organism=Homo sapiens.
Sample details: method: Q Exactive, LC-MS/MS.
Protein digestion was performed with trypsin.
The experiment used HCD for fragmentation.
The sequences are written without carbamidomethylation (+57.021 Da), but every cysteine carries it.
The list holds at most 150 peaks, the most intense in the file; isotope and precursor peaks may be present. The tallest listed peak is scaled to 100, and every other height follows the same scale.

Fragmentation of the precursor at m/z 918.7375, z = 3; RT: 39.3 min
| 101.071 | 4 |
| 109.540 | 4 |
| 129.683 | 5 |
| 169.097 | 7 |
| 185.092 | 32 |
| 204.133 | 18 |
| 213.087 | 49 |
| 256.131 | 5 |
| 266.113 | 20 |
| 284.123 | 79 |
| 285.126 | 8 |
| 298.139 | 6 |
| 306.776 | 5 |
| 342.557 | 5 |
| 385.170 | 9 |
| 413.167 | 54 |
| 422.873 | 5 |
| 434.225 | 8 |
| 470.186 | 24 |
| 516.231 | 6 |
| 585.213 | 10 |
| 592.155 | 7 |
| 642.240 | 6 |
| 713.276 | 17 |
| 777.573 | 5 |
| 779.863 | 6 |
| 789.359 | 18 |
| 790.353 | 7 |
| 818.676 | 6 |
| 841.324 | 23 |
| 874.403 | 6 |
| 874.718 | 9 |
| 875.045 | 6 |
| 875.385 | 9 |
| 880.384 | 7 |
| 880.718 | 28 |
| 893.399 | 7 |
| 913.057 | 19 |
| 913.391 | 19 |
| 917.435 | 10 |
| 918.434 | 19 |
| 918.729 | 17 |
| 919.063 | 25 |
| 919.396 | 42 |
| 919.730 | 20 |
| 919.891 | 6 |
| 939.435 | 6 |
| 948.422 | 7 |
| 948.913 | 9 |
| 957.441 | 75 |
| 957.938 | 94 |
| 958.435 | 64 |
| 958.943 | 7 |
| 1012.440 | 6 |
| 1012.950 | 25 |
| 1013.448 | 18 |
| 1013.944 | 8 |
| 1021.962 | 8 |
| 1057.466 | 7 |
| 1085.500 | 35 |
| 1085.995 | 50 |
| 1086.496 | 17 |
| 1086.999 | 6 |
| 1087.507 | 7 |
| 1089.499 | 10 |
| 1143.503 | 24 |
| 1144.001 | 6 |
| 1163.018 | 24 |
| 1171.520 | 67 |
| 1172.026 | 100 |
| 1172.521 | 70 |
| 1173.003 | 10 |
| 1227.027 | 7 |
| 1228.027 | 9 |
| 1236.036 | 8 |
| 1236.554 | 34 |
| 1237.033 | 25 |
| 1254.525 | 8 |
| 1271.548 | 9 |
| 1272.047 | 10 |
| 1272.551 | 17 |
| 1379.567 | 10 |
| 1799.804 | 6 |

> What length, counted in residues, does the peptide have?
The peptide is 26 residues long.

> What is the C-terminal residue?
Lysine, i.e. K.

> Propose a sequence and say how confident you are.
DPAEGDGAQPEETPRDGDKPEETQ[Deamidated]GK [secure]

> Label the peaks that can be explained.
1172.026 y22^2 13C
957.938 y17^2 13C
284.123 b3
957.441 y17^2
1172.521 y22^2 13C2
1171.520 y22^2
958.435 y17^2 13C2
413.167 b4
1085.995 y20^2 13C
213.087 b2
919.396 parent^3 13C2
1085.500 y20^2
185.092 a2
919.063 parent^3 13C
1012.950 y18-NH3^2
470.186 b5
1163.018 y22-NH3^2
841.324 b9
919.730 parent^3 13C3
266.113 b3-H2O
913.391 parent-NH3^3 13C
913.057 parent-NH3^3
1013.448 y18-NH3^2 13C
789.359 y7
204.133 y2
918.729 parent^3
1086.496 y20^2 13C2
713.276 b8
1272.551 y24^2 13C2
1272.047 y24^2 13C
585.213 b6
1089.499 y10
385.170 a4
1271.548 y24^2
1013.944 y18-NH3^2 13C2
285.126 b3 13C
1236.036 y23^2
434.225 y4
958.943 y17^2 13C3
169.097 internal PA
948.422 y17-H2O^2
1227.027 y23-H2O^2
298.139 internal PAE
779.863 y14^2
1799.804 y16-NH3
642.240 b7
1086.999 y20^2 13C3
256.131 a3
101.071 immonium Q

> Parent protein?
Neutral alpha-glucosidase AB (GANAB, Q14697), residues 192 to 217.

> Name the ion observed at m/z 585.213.
You are looking at b6 at m/z 585.213, which corresponds to the first 6 residues (DPAEGD), charge 1+.

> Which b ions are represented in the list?
b2, b3, b4, b5, b6, b7, b8 and b9.

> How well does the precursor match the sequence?
The calculated m/z is 918.7373, so the error is +0.2 ppm.